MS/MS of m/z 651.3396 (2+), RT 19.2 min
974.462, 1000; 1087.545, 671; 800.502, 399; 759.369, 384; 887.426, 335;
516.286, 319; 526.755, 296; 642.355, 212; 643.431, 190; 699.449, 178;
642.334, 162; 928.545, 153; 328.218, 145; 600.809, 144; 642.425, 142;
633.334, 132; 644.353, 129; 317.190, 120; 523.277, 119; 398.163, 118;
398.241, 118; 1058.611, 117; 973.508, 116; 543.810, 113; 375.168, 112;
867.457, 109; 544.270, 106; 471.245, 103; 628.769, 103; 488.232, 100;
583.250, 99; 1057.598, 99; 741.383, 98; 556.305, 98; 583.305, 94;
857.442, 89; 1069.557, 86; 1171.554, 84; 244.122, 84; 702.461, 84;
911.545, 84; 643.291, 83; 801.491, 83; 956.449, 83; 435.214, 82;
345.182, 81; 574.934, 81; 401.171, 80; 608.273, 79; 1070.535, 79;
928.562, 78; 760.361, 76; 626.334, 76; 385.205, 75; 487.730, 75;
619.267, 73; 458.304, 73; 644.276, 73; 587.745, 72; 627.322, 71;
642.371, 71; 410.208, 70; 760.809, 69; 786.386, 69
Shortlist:
- TLLSQDQAQAAR [high]
Theoretical neutral mass: 1300.6735 Da
Bond coverage: 9 of 11
Cleavage: one end was not made by the enzyme
Order taken from the database: A10-R12
Identified fragments: y9 at 974.46; y10 at 1087.55; y7 at 759.37; y8 at 887.43; y5 at 516.29; p-H2O++ at 642.33; b3 at 328.22; y11++ at 600.81; y6 at 644.35; y3 at 317.19; y10++ at 544.27; b8 at 857.44; y10-H2O at 1069.56; y9-H2O at 956.45; y8-H2O++ at 435.21; y10-NH3 at 1070.54; y9++ at 487.73; y6-NH3 at 627.32; b7 at 786.39

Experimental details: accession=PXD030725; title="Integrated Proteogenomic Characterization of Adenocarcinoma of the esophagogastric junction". Source species: Homo sapiens. Sample details: material: esophagogastric junction tissue. Digestion was done with trypsin. The instrument used was autoflex.